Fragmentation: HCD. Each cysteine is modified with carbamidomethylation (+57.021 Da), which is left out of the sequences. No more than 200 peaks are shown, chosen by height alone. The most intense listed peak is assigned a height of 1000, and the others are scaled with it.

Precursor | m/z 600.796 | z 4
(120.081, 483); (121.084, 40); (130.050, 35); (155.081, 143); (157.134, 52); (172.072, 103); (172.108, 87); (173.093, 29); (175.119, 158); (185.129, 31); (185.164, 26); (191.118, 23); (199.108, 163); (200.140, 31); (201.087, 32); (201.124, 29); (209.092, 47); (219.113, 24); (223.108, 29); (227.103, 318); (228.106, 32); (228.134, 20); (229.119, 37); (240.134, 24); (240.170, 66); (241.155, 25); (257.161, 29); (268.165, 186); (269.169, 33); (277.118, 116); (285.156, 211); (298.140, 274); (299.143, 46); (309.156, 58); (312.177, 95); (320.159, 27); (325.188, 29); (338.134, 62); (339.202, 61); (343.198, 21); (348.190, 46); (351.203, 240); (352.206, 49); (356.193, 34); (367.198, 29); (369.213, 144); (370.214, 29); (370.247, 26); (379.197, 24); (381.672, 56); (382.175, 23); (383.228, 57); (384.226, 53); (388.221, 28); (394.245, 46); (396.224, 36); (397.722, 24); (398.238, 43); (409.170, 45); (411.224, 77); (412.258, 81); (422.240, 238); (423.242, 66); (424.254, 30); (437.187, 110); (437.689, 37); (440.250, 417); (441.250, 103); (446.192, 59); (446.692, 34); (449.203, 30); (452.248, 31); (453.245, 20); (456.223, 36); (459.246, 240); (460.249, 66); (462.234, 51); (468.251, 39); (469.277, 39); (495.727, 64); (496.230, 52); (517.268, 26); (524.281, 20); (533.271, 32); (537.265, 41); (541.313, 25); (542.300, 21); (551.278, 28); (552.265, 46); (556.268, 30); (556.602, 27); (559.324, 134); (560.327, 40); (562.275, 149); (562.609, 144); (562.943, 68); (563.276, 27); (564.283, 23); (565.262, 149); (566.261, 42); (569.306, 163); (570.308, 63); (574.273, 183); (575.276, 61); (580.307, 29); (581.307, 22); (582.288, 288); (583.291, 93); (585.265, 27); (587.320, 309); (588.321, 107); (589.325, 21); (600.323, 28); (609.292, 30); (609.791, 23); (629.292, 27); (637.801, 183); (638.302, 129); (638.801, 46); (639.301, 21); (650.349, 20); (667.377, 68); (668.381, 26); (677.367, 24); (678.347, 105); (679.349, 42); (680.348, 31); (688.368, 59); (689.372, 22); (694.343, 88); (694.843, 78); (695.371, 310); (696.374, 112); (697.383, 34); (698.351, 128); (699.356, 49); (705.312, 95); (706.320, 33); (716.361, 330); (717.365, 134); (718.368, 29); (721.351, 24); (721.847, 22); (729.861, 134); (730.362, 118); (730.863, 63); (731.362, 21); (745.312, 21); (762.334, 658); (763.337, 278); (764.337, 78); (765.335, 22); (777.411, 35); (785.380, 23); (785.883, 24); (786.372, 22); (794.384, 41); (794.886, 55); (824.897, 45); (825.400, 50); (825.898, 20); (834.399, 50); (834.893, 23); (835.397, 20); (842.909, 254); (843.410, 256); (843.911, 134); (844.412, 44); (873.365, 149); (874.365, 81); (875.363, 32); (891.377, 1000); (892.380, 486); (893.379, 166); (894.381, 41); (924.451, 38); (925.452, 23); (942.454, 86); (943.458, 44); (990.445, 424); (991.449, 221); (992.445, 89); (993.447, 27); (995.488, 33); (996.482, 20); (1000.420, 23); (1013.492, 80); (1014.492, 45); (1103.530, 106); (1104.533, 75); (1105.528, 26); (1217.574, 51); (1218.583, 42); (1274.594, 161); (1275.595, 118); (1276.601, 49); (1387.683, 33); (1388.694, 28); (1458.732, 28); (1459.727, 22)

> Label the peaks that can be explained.
ion	m/z
y1 +R	175.119
y2 +H	312.177
y3 +F	459.246
y4 +D	574.273
y5 +M	705.312
y6 +G	762.334
y6(2+)	381.672
y7 +E	891.377
y7(2+)	446.192
y8 +V	990.445
y8(2+)	495.727
y9 +L	1103.530
y9(2+)	552.265
y10 +N	1217.574
y10(2+)	609.292
y11 +G	1274.594
y11(2+)	637.801
y12 +L	1387.683
y12(2+)	694.343
y13(2+) +A	729.861
y14(2+) +E	794.384
y15(2+) +P	842.909
y15(3+)	562.275
b2 +PG	155.081
b3 +L	268.165
b4 +T	369.213
b5 +A	440.250
b6 +F	587.320
b7 +E	716.361
b9 +PE	942.454
b10 +A	1013.492
y6-NH3	745.312
y7-H2O	873.365
y7-H2O(2+)	437.187
y11-NH3(2+)	629.292
y13-NH3(2+)	721.351
y14-H2O(2+)	785.380
y15-NH3(2+)	834.399
b4-H2O	351.203
b5-H2O	422.240
b6-H2O	569.306
b7-H2O	698.351
b9-H2O	924.451
b10-H2O	995.488
a3	240.170
a5	412.258
a6	559.324
a7	688.368
int(AL-CO)	157.134
int(GN)	172.072
int(TA)	173.093
int(AL)	185.129
int(AF-CO)	191.118
int(EP-CO)	199.108
int(NL-CO)	200.140
int(EA)	201.087
int(VE-CO)	201.124
int(EP-H2O)	209.092
int(AF)	219.113
int(EP)	227.103
int(NL)	228.134
int(VE)	229.119
int(FE)	277.118
int(LGN)	285.156
int(PEA)	298.140
int(TAF)	320.159
int(GLTA)	343.198
int(ALGN)	356.193
int(GNLV)	384.226
int(LGNL)	398.238
int(PEAL)	411.224
int(TAFE)	449.203
int(PEALGN)	582.288
imm F	120.081
imm F M+1	121.084
int(EP) M+1	228.106
b3 M+1	269.169
int(PEA) M+1	299.143
b4-H2O M+1	352.206
b4 M+1	370.214
y6(2+) M+1	382.175
b5-H2O M+1	423.242
y7-H2O(2+) M+1	437.689
b5 M+1	441.250
y7(2+) M+1	446.692
y3 M+1	460.249
y8(2+) M+1	496.230
a6 M+1	560.327
y15(3+) M+1	562.609
y15(3+) M+2	562.943
y15(3+) M+3	563.276
b6-H2O M+1	570.308
y4 M+1	575.276
int(PEALGN) M+1	583.291
b6 M+1	588.321
b6 M+2	589.325
y10(2+) M+1	609.791
y11(2+) M+1	638.302
y11(2+) M+2	638.801
y11(2+) M+3	639.301
a7 M+1	689.372
y12(2+) M+1	694.843
b7-H2O M+1	699.356
y5 M+1	706.320
b7 M+1	717.365
b7 M+2	718.368
y13-NH3(2+) M+1	721.847
y13(2+) M+1	730.362
y13(2+) M+2	730.863
y13(2+) M+3	731.362
y6 M+1	763.337
y6 M+2	764.337
y6 M+3	765.335
y14-H2O(2+) M+1	785.883
y14(2+) M+1	794.886
y15(2+) M+1	843.410
y15(2+) M+2	843.911
y15(2+) M+3	844.412
y7-H2O M+1	874.365
y7-H2O M+2	875.363
y7 M+1	892.380
y7 M+2	893.379
y7 M+3	894.381
b9-H2O M+1	925.452
b9 M+1	943.458
y8 M+1	991.449
y8 M+2	992.445
y8 M+3	993.447
b10 M+1	1014.492
y9 M+1	1104.533
y9 M+2	1105.528
y10 M+1	1218.583
y11 M+1	1275.595
y11 M+2	1276.601
y12 M+1	1388.694

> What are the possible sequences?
{"PGLTAFEPEALGNLVEGMDFHR": 0.99}

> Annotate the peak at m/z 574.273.
That peak, m/z 574.273, is y4: the last 4 residues (DFHR), charge 1+.

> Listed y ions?
y1, y2, y3, y4, y5, y6, y7, y8, y9, y10, y11, y12, y13, y14 and y15.

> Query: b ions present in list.
b2, b3, b4, b5, b6, b7, b9 and b10.

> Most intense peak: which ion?
That's y7 at m/z 891.377, in other words the last 7 residues (EGMDFHR), charge 1+.